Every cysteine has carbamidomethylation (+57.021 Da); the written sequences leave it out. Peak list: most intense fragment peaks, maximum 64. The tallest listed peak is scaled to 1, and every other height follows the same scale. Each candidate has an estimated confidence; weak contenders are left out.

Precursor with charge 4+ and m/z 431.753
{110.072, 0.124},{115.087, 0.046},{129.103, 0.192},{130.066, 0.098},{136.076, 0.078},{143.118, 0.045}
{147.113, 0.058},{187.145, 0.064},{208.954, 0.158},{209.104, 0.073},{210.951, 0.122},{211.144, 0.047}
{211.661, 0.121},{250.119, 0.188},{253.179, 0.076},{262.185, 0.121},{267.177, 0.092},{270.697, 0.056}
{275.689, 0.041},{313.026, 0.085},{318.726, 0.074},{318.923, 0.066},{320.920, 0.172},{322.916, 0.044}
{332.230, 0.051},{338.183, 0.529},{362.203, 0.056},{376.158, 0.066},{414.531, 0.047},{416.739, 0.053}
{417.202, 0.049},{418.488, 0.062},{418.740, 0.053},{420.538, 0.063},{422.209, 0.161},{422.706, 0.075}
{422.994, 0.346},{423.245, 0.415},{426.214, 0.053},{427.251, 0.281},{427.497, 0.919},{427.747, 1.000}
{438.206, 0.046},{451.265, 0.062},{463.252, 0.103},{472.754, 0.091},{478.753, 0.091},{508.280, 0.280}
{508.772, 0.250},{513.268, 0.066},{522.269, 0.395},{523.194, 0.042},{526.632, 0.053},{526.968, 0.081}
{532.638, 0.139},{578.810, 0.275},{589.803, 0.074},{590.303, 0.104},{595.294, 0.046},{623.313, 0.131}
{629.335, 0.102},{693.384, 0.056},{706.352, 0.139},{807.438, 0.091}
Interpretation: KKPLTLSLHGWTGTGK [firm, 99%]
Mods: none
Cleavages seen: 11 of 15
From protein: Torsin-1A (TOR1A, O14656)
Position in protein: 93-108
Measured neutral mass: 1722.983 Da
Marked peaks: 110.072 = immonium H; 129.103 = b2++; 147.113 = y1+; 275.689 = b5-H2O++; 332.230 = b6-H2O++; 338.183 = internal SLH; 362.203 = y4+; 422.209 = y8++; 427.251 = parent-H2O++++; 427.497 = parent-NH3++++; 427.747 = parent-NH3++++ isotope; 451.265 = internal LSLH; 463.252 = y5+; 478.753 = y9++; 513.268 = y10-H2O++; 522.269 = y10++; 526.632 = b15+++; 526.968 = b15+++ isotope; 532.638 = y15+++; 578.810 = y11++; 629.335 = y12++; 706.352 = y7+

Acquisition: Origin (species): Homo sapiens. Dissociation method: HCD.